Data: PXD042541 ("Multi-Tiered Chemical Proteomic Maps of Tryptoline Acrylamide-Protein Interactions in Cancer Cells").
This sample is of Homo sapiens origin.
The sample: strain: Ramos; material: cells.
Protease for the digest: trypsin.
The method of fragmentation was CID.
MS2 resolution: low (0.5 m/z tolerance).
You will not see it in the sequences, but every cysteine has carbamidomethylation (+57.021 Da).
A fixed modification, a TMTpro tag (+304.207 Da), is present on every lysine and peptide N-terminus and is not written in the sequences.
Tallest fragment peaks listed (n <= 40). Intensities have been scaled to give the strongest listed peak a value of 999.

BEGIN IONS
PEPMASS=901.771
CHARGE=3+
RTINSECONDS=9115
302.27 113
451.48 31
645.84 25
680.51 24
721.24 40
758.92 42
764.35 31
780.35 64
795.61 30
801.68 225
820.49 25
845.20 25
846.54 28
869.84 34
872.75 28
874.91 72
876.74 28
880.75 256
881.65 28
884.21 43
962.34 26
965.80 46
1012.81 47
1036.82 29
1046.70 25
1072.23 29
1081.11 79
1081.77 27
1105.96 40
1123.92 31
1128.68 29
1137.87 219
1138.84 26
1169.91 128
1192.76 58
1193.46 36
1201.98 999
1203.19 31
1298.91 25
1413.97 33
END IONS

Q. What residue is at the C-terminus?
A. Tryptophan, W.

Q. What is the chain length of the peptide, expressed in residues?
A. It contains 20 residues.

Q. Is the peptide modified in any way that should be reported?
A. Yes. On the peptide: oxidation on M2.

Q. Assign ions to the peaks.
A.
| m/z | ion |
|---|---|
| 302.27 | y2 +PW |
| 1046.70 | y8 |
| 965.80 | b6 |
| 1036.82 | b7 +A |
| 1298.91 | b9 +FD |
| 1413.97 | b10 +D |
| 764.35 | b11(2+) +L |
| 962.34 | b14(2+) +MQH |
| 1137.87 | b17(2+) +THI |
| 1201.98 | b18(2+) +Q |
| 801.68 | b18(3+) |
| 1072.23 | b16-H2O(2+) |
| 1192.76 | b18-H2O(2+) |

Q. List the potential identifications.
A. VM[+15.9949]EGLDAFDDLMQHTHIQPW
Estimated confidence: probable, 95%
Not ruled out: none found

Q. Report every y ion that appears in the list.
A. y2 and y8.

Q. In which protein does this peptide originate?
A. Prostaglandin E synthase 2 (PTGES2, Q9H7Z7), residues 343 to 362.

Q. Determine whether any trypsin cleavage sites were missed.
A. No site was missed.

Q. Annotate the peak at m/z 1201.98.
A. m/z 1201.98 corresponds to b18(2+), i.e. the first 18 residues (VMEGLDAFDDLMQHTHIQ), charge 2+.